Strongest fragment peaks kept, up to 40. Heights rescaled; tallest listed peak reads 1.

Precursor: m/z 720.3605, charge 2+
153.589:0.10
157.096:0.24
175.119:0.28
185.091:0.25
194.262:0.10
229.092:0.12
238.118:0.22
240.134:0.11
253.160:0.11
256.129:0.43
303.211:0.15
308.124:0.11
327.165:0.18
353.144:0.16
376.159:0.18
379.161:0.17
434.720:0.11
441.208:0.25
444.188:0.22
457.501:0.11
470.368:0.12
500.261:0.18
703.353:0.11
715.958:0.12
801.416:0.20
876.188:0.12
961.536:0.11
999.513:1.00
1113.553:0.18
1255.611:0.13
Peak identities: 175.119 y1 | 303.211 y2 | 801.416 y8 | 999.513 y10 | 500.261 y10(2+) | 1113.553 y11 | 1255.611 y13 | 185.091 b2 | 256.129 b3 | 327.165 b4 | 441.208 b5 | 238.118 b3-18 | 157.096 a2 | 240.134 int. PAA
Candidate: SPAANPTGPASGEKR
Match confidence: 0.99
Modifications: none | Formula: C59H98N20O22 | Precursor mass error: -6.9 ppm | Intensity explained: 65% | Source protein: Sulfatase-modifying factor enzyme-like domain-containing protein (NITMOv2_3784, A0A0K2GGU1) | Protein positions: 226-240 | Organism: Nitrospira moscoviensis | Residues whose order the peaks leave open: S1-P2, P6-T7, G8-E13

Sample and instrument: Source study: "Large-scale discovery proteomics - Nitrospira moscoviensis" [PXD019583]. Biological source: Nitrospira moscoviensis. The sample: run type: fraction series; strain: M-1; genome: NZ_CP011801.1; material: cells; medium: NOB mineral salts medium with nitrite; setting: membrane bioreactor, steady state; extract: soluble protein fraction, high pH reversed-phase fractionated; fraction: high pH fraction 2. Digested with trypsin. Instrument used: Q Exactive.